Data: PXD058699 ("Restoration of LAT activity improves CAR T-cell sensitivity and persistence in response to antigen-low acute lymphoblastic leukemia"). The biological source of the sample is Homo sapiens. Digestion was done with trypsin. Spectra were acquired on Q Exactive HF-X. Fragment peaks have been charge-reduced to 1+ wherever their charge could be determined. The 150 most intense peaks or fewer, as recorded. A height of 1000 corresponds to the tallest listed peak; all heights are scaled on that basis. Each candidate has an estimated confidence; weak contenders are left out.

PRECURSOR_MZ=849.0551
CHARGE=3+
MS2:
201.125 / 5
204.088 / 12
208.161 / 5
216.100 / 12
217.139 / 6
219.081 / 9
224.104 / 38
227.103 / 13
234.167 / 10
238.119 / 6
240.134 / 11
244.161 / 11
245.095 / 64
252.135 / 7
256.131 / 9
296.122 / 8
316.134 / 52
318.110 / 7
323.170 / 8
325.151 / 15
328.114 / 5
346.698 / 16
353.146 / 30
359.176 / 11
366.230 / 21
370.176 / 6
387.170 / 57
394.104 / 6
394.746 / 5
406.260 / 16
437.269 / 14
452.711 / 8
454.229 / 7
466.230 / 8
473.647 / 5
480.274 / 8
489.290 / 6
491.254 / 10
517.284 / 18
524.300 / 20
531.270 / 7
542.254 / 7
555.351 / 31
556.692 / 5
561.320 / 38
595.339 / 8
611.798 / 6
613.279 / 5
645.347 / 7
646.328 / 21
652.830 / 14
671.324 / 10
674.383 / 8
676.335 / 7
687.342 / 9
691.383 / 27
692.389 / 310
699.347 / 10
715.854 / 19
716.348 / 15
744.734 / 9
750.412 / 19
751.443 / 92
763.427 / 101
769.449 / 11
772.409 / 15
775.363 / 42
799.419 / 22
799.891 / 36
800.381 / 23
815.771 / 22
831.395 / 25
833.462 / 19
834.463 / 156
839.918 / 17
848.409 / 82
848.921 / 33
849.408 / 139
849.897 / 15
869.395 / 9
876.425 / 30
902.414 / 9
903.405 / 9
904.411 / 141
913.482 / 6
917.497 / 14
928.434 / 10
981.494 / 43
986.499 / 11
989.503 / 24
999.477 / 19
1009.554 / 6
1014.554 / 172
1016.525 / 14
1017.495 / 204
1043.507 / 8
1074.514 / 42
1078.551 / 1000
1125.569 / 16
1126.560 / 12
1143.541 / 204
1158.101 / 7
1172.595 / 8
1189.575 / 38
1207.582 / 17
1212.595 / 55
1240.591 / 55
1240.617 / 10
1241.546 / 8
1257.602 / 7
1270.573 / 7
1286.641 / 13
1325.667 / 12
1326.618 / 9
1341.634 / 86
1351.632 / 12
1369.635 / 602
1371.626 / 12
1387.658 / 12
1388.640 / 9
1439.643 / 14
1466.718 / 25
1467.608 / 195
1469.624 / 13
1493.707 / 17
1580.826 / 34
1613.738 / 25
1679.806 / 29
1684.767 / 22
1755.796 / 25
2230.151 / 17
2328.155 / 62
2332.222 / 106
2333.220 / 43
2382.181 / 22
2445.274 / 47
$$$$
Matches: {"AR[Label:13C(6)]GPEEEEIGS[Phospho]PEPM[Oxidation]AAPASASQK[Label:2H(4)]": "99%"}
Modifications: a heavy SILAC label on R2, phosphorylation on S11, oxidation on M15 and a SILAC label on K24
Monoisotopic mass: 2544.1448 Da
Precursor mass error: -0.5 ppm
Share of listed intensity explained: 69%
Bond coverage: 18 of 23
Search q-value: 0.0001
Source protein: Kinesin-like protein KIF22 (KIF22, Q14807)
Position in protein: 402-425
Species: Homo sapiens
Fragment ions: int. SQ (216.10), b2-NH3 (217.14), int. M[Oxidation]A (219.08), int. PE (227.10), b2 (234.17), int. PAS-H2O (238.12), int. AAP (240.13), int. PM[Oxidation] (245.10), int. PAS (256.13), int. PM[Oxidation]A (316.13), y7²⁺ (346.70), y3 (366.23), int. PM[Oxidation]AA (387.17), int. S[Phospho]PE (394.10), y4 (437.27), b8²⁺ (452.71), a5 (489.29), y10²⁺ (491.25), b5 (517.28), y5 (524.30), y11-NH3²⁺ (531.27), int. PASASQ (542.25), y6 (595.34), b6 (646.33), y13²⁺ (652.83), y7-H2O (674.38), y14-H3PO4²⁺ (687.34), y7 (692.39), y15-H3PO4²⁺ (715.85), y8 (763.43), b7 (775.36), y9 (834.46), b8 (904.41), y10-CH4SO (917.50), y10 (981.49), a9 (989.50), b9-H2O (999.48), y11-CH4SO (1014.55), b9 (1017.50), b10 (1074.51), y11 (1078.55), b11-H3PO4 (1143.54), y12-H2O (1189.58), y12 (1207.58), b12-H3PO4 (1240.59), y13-H2O (1286.64), b13-H3PO4 (1369.64), b13 (1467.61), b15-H3PO4 (1613.74), b16-H3PO4 (1684.77), b17-H3PO4 (1755.80)